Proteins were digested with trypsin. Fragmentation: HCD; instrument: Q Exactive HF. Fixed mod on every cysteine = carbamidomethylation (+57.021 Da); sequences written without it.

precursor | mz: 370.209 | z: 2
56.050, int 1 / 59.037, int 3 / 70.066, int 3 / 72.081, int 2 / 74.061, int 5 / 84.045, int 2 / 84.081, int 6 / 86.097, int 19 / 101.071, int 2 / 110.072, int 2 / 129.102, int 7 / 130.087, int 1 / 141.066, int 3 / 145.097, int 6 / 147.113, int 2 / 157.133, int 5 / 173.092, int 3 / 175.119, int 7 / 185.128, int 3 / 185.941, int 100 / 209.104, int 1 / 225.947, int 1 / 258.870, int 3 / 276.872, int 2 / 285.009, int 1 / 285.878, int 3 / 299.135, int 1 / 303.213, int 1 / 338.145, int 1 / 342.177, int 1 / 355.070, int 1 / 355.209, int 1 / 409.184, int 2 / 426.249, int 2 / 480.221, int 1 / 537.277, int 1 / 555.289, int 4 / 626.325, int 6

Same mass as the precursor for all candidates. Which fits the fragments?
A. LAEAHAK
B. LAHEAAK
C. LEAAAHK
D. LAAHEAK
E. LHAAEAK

The answer is LAEAHAK, option A. Matching b and y ions: 6 for A, 4 for B, 4 for C, 4 for D and 2 for E.

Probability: 99%
Fragment assignments: {"y1": 147.113, "y3": 355.209, "y4": 426.249, "y5": 555.289, "y6": 626.325, "b2": 185.128, "y1-H2O": 129.102, "y1-NH3": 130.087, "y5-H2O": 537.277, "a2": 157.133, "internal-EAH": 338.145, "internal-AEAH": 409.184, "Imm-E-H2O": 84.045, "Imm-K-NH3": 84.081, "Imm-L/I": 86.097, "Imm-H": 110.072}